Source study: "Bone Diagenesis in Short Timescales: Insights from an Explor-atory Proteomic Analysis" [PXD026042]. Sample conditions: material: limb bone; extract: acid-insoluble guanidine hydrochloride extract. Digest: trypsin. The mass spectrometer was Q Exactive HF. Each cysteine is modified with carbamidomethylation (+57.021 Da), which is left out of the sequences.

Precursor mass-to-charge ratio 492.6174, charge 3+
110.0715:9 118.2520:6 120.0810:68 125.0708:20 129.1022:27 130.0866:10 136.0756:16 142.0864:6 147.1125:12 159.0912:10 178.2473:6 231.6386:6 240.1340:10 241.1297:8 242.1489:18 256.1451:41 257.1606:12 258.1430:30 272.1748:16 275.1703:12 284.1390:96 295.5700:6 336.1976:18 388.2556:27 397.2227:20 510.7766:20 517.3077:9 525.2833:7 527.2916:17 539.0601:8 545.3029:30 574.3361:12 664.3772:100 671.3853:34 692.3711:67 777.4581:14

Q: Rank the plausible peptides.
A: TRISSFIPWIQK
ID confidence: 99%
Alternative assignments: n/a

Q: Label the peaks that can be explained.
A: 120.0810 is imm. F, 129.1022 is y1-H2O, 130.0866 is y1-NH3, 147.1125 is y1, 159.0912 is imm. W, 241.1297 is b2-NH3, 242.1489 is int(IQ), 256.1451 is int(PW-CO), 257.1606 is y2-H2O, 258.1430 is y2-NH3, 275.1703 is y2, 284.1390 is int(PW), 336.1976 is y5++, 388.2556 is y3, 397.2227 is int(IPW), 517.3077 is a5, 525.2833 is int(PWIQ), 527.2916 is b5-H2O, 545.3029 is b5, 574.3361 is y4, 664.3772 is a6, 671.3853 is y5, 692.3711 is b6